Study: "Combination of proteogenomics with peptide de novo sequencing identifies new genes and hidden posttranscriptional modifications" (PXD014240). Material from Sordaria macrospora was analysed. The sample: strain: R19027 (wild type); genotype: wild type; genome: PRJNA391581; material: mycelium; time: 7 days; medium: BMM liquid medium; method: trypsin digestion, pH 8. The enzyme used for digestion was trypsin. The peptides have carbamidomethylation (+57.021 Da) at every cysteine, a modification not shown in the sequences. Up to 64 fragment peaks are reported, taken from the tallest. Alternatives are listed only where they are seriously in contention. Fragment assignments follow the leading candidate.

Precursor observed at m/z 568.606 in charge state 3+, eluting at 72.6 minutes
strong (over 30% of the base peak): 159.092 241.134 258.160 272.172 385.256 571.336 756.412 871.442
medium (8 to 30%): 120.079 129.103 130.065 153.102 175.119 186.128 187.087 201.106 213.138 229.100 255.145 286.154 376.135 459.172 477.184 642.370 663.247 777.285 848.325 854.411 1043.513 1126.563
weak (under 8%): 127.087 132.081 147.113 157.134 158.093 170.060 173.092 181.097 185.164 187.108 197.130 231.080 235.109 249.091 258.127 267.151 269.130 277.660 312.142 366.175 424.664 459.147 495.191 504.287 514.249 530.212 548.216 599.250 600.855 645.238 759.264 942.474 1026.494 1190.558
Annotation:
- y(1) +R, 175.119
- y(2) +P, 272.172
- y(3) +L, 385.256
- y(4) +W, 571.336
- y(5) +A, 642.370
- y(6) +N, 756.412
- y(7) +D, 871.442
- y(8) +A, 942.474
- y(9) +T, 1043.513
- y(10) +M(+15.99), 1190.558
- b(2) +WV, 286.154
- b(4) +PM, 514.249
- y(1)-17, 158.093
- y(2)-17, 255.145
- y(4)-17(2+), 277.660
- y(7)-17, 854.411
- y(9)-17, 1026.494
- y(10)-64, 1126.563
- a(2), 258.160
- internal TA, 173.092
- internal VP, 197.130
- internal PM-28, 201.106
- internal PM, 229.100
- internal M(+15.99)T-18, 231.080
- internal M(+15.99)T, 249.091
- internal PMM(+15.99), 376.135
- internal PMM(+15.99)T, 477.184
- internal PMM(+15.99)TA, 548.216
- internal PMM(+15.99)TAD, 663.247
- Imm-W, 159.092
Leading candidate: WVPMM(+15.99)TADNAWLPR [98%]
PTMs: oxidation on M5; Molecular formula: C77H114N20O20S2; Theoretical neutral mass: 1702.7960 Da; Matched intensity: 74%; Bond coverage: 11 of 13; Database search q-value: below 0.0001; Source protein: Elongation factor 3 (SMACR_03040, A0A8S8ZNZ7); Organism: Sordaria macrospora; Residues the ladder does not order: W1-V2, P3-M4